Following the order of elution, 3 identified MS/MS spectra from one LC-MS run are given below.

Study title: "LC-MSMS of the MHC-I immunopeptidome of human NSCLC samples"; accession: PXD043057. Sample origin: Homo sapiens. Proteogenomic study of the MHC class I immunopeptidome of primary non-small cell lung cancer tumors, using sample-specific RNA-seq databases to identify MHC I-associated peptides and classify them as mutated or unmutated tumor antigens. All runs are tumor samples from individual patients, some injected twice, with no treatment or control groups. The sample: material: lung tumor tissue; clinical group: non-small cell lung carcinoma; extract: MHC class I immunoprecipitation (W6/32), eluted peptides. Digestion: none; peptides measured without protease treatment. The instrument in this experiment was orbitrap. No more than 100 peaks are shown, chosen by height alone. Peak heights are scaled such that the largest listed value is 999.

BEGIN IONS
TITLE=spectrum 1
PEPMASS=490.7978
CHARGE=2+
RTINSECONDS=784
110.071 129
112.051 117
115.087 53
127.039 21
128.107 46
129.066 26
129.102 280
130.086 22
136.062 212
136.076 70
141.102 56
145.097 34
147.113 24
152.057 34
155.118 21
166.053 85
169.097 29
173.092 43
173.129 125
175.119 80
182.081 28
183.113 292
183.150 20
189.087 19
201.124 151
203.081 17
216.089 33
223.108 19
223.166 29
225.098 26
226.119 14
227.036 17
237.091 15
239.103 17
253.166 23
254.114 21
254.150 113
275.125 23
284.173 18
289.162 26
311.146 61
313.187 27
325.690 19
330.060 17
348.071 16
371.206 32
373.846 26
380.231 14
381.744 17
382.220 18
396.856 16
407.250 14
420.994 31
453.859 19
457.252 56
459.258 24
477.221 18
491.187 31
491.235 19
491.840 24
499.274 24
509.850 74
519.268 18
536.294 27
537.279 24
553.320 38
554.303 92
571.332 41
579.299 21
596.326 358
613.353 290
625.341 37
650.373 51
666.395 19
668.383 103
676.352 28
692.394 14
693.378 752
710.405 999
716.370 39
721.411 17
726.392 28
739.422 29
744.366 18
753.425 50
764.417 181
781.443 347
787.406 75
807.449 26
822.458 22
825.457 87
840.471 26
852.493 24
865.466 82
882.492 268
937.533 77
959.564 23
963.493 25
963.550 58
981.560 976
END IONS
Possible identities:
* KVSPVVSHK, 90%
Elemental formula: C44H77N13O12
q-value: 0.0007
Neutral mass: 979.581 Da
Annotation:
- immonium H, 110.07
- y1-18, 129.10
- y1-17, 130.09
- y1, 147.11
- y2, 284.17
- y3, 371.21
- y6, 666.40
- y7, 753.43
- y8, 852.49
Likely co-fragmented peptide: VTAPPARNR, charge 2, m/z 491.28; its peaks: y1 175.12, b2 201.12, y2 289.16, y5 613.35, y6 710.41, y7 781.44, b8 807.45, y8 882.49

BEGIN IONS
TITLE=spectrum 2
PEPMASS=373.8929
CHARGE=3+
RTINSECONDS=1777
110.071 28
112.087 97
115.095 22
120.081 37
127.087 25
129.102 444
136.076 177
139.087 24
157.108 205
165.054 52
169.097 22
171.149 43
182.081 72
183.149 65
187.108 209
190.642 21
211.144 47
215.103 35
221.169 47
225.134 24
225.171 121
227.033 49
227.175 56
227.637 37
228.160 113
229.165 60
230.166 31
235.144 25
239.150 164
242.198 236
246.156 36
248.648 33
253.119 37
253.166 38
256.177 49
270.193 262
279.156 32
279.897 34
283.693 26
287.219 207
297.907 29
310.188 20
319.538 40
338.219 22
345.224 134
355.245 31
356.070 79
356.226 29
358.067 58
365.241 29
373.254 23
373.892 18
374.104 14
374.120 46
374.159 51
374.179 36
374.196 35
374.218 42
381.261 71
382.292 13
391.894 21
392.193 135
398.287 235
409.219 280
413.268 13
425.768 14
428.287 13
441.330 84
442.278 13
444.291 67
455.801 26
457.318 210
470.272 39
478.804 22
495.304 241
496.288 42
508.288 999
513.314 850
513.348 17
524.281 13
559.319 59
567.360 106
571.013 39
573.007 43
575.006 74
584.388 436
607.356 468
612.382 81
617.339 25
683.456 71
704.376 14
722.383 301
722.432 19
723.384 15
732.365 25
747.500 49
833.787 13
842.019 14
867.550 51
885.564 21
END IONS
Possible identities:
* RLKDVVRAY, 99%
Elemental formula: C50H86N16O13
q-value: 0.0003
Neutral mass: 1118.657 Da
Annotation:
- immonium R-17, 112.09
- b2-17(2+), 127.09
- immonium Y, 136.08
- y1, 182.08
- internal DV-28, 187.11
- b3-18(2+), 190.64
- internal DV, 215.10
- a2, 242.20
- b4-17(2+), 248.65
- y2, 253.12
- b2-17, 253.17
- internal VR, 256.18
- b2, 270.19
- internal VVR, 355.25
- b6(2+), 356.23
- precursor(3+), 373.89
- b3-17, 381.26
- y3-17, 392.19
- b3, 398.29
- y3, 409.22
- b7-17(2+), 425.77
- internal DVVR, 470.27
- b4-18, 495.30
- b4-17, 496.29
- y4, 508.29
- b4, 513.31
- a5, 584.39
- y5, 607.36
- b5, 612.38
- y6-18, 704.38
- y6, 722.38
- y6+i, 723.38
- b7, 867.55

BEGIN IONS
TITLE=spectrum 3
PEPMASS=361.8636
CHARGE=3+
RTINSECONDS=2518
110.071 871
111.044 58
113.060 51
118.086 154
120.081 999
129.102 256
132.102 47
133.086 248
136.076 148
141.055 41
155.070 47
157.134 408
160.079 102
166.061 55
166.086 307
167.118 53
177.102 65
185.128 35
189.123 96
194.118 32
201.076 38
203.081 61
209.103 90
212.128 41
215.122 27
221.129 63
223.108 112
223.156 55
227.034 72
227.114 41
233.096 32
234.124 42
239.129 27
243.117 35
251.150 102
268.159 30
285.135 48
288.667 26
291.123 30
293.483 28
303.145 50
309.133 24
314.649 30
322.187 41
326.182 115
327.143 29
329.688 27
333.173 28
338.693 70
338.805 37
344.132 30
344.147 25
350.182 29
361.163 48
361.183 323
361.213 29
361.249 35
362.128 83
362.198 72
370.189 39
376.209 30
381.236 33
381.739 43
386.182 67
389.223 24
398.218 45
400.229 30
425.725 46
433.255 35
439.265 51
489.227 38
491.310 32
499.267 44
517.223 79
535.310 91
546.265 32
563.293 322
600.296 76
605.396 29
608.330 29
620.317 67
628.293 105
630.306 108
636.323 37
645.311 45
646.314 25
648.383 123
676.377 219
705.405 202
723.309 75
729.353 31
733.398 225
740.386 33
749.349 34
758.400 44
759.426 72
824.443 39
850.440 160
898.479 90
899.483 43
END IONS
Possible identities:
* KMTFHIHAV, 99%
Elemental formula: C50H78N14O11S
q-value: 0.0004
Neutral mass: 1082.569 Da
Annotation:
- immonium H, 110.07
- y1, 118.09
- immonium F, 120.08
- y2, 189.12
- b2-17, 243.12
- y5(2+), 288.67
- b5-17(2+), 314.65
- internal IHA, 322.19
- y3, 326.18
- internal TFH, 386.18
- internal FHI, 398.22
- y4, 439.27
- internal TFHI, 499.27
- internal MTFH, 517.22
- b5-17, 628.29
- b5, 645.31
- b5+i, 646.31
- b6-18, 740.39
- b6, 758.40
- y7, 824.44